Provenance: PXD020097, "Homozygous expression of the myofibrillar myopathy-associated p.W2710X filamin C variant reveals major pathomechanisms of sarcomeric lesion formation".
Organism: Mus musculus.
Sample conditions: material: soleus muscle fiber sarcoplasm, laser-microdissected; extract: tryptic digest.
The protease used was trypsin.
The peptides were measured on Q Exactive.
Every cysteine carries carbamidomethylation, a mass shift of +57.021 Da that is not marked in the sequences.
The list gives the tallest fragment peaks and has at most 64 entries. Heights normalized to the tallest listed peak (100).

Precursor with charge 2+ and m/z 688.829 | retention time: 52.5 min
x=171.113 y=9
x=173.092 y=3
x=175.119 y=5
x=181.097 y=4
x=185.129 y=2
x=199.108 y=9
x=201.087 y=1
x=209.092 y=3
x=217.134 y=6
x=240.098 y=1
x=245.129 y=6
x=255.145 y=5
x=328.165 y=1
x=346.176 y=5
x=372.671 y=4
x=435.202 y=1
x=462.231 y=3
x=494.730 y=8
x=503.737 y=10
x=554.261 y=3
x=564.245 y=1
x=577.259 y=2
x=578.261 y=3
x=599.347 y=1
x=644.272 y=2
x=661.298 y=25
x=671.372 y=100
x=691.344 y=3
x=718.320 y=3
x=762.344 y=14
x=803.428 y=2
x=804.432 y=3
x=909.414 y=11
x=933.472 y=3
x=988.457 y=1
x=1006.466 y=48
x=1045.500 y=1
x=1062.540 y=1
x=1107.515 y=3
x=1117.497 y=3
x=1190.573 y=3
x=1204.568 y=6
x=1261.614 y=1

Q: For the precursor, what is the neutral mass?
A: From (m/z − 1.00728) × 2 we get 1375.643 Da.

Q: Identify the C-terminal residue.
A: That is arginine (R).

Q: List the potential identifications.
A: ATPTPFTPEMER, probability 99%

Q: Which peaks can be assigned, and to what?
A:
171.113 internal-TP-CO
173.092 b2
175.119 y1
181.097 internal-TP-H2O
199.108 internal-TP
217.134 internal-PF-CO
245.129 internal-PF
328.165 internal-TPF-H2O
346.176 internal-TPF
372.671 y6-H2O(2+)
435.202 y3
494.730 y8-H2O(2+)
503.737 y8(2+)
554.261 y9(2+)
564.245 y4
644.272 y5-NH3
661.298 y5
762.344 y6
909.414 y7
988.457 y8-H2O
1006.466 y8
1107.515 y9
1204.568 y10

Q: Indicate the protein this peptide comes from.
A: Nebulin (Neb, A0A571BF58), residues 7199 to 7210.

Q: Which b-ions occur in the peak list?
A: b2.

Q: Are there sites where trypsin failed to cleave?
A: Zero.

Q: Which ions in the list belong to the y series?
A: y1, y3, y4, y5, y6, y7, y8, y9 and y10.